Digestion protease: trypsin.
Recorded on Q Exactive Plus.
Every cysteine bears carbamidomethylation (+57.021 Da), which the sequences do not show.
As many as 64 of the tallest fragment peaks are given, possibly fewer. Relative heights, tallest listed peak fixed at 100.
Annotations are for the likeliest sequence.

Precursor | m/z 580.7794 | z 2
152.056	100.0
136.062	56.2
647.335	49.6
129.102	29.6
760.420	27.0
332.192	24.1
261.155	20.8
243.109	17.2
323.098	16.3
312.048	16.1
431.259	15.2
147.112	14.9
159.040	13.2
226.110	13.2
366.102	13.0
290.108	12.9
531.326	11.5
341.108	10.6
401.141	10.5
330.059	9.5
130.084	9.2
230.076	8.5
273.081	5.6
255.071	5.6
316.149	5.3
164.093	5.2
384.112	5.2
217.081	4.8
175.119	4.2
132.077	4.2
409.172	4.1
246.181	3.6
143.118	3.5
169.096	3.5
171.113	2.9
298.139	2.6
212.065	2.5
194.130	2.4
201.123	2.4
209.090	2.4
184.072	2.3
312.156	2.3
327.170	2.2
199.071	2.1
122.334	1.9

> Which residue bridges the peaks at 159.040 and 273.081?
Delta = 114.041; match: asparagine (N) (residue mass 114.043).

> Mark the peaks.
- y1 +K, 147.11
- y2 +N, 261.16
- y3 +A, 332.19
- y4 +V, 431.26
- y6 +SE, 647.34
- y7 +L, 760.42
- b1 +[+43.0058]-D, 159.04
- b2 +N, 273.08
- b3 +Q, 401.14
- y1-H2O, 129.10
- y1-NH3, 130.08
- b2-H2O, 255.07
- b3-NH3, 384.11
- internal-SEV-H2O, 298.14
- internal-SEV, 316.15

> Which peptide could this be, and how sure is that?
[+43.0058]-DNQLSEVANK (probable)

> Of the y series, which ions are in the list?
y1, y2, y3, y4, y6 and y7.